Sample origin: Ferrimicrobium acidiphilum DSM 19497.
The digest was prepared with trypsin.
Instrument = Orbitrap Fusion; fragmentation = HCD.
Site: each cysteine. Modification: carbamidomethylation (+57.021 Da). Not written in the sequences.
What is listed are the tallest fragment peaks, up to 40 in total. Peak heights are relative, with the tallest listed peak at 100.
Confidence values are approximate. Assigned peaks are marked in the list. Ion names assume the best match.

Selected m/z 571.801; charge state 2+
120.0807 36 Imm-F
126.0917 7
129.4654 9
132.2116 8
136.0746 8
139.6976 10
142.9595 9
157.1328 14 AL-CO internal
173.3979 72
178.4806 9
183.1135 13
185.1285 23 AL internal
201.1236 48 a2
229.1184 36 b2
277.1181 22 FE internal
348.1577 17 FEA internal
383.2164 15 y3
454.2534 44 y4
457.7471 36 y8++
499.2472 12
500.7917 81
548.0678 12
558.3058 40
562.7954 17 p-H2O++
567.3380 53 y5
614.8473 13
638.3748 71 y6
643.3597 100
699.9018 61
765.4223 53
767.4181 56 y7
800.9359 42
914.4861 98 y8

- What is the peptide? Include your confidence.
  EVFEALAHAR
Estimated confidence: very strong

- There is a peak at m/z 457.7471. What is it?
  Ion: y8++. m/z: 457.7471. Corresponds to the last 8 residues (FEALAHAR), charge 2+.

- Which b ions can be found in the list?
  b2.